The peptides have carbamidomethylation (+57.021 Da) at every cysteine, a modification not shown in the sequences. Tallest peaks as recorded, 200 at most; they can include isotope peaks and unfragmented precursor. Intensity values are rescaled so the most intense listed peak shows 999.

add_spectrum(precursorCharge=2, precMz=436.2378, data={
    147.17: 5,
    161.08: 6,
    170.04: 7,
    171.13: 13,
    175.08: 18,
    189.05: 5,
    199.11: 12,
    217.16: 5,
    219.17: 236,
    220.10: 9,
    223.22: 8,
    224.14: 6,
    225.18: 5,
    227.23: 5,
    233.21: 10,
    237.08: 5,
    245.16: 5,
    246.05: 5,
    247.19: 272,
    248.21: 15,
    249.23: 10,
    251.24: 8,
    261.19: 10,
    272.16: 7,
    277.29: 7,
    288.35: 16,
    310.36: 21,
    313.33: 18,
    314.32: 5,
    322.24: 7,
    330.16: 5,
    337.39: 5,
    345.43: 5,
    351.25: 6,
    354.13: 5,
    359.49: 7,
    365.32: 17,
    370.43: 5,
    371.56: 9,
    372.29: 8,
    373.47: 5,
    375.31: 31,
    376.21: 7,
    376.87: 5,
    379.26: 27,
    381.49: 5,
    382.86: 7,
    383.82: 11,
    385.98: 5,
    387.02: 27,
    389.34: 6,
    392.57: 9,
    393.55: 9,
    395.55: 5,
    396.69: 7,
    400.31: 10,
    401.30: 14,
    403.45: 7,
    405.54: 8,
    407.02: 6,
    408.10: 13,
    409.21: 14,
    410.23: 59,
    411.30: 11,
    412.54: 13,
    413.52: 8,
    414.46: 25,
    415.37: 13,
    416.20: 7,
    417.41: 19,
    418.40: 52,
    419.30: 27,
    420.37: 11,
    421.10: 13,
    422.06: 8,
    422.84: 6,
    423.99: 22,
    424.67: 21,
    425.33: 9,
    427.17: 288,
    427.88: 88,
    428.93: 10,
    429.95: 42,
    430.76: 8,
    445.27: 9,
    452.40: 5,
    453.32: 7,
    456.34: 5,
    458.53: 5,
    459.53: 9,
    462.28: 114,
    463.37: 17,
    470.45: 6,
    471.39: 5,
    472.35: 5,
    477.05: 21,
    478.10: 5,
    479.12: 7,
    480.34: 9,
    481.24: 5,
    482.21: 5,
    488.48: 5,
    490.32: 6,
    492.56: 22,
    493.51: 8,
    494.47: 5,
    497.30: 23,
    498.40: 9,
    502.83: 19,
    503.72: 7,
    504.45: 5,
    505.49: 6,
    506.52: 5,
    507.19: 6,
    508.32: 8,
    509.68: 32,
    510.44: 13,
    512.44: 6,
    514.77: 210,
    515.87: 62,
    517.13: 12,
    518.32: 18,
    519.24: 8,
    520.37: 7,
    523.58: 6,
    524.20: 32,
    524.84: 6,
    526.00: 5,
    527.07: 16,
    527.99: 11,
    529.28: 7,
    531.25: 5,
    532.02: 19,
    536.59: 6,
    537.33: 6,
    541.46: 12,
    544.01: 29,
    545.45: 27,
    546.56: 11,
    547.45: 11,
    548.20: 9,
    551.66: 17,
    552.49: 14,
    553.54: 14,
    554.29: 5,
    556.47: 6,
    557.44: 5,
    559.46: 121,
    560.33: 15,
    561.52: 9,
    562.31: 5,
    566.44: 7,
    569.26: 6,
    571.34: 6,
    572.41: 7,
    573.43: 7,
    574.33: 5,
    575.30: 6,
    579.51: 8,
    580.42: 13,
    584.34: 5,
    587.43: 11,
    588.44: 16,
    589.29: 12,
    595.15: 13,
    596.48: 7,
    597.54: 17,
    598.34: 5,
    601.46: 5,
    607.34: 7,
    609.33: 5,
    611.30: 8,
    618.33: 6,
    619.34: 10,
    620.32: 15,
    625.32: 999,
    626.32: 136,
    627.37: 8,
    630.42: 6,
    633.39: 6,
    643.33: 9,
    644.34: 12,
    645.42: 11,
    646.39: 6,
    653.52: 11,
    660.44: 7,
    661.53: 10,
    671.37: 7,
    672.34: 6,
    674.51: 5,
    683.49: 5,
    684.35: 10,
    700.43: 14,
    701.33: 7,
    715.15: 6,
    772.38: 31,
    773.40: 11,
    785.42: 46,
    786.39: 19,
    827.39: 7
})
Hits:
* VFYSSLR, probability 0.99
Modifications: none; Precursor mass error: +1.3 ppm; Explained intensity: 49%; Backbone bonds with an ion: 4 of 6; Measured neutral mass: 870.461 Da; Order not shown by the fragments: S5-R7
Ions assigned: 219.17 [a2], 247.19 [b2], 375.31 [y3], 376.21 [y3 M+1], 410.23 [b3], 411.30 [b3 M+1], 427.17 [parent-18^2], 462.28 [y4], 463.37 [y4 M+1], 497.30 [b4], 498.40 [b4 M+1], 625.32 [y5], 626.32 [y5 M+1], 772.38 [y6], 773.40 [y6 M+1]

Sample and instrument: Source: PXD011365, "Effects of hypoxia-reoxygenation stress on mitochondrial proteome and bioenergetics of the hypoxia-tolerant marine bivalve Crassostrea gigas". The material is from Magallana gigas. The sample: material: gill mitochondria; extract: phosphoprotein-enriched mitochondrial proteins. The enzyme used for digestion was trypsin. Fragment m/z values are accurate only to about 0.5.